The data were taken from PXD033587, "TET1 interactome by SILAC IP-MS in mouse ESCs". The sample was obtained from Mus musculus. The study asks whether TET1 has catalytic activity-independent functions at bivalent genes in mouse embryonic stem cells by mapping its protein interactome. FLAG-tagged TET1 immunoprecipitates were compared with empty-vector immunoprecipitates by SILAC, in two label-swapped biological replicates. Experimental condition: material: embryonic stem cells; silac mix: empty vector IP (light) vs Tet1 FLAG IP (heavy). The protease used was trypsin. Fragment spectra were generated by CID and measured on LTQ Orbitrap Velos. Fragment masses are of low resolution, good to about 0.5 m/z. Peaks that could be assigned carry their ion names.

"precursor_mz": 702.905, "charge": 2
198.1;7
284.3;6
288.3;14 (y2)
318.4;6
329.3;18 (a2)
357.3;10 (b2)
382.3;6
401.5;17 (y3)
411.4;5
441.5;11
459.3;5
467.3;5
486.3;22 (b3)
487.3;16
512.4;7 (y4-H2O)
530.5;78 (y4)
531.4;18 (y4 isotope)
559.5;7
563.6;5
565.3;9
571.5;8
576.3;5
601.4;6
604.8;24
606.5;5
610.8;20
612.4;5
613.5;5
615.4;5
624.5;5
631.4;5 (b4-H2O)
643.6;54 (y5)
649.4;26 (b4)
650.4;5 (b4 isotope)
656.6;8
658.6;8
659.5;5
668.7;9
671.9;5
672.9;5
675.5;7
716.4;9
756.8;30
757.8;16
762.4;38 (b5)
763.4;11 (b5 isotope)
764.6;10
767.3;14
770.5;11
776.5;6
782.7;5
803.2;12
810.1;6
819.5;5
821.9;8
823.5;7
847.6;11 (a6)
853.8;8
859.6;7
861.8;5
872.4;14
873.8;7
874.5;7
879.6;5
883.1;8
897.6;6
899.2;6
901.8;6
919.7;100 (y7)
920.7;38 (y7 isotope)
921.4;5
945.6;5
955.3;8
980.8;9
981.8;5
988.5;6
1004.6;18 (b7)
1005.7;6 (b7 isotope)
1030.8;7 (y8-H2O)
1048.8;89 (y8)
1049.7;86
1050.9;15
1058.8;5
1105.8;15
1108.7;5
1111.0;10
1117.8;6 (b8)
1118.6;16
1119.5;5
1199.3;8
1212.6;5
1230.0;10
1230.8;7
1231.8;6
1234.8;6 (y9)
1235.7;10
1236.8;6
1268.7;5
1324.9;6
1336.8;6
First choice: [Carbamidomethyl]-LWEYLLELLR
How sure: high, 90%
Modified residues: carbamidomethylation on the N-terminus | Elemental formula: C68H105N15O17 | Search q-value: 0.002 | Species: Mus musculus | Measured neutral mass: 1403.795 Da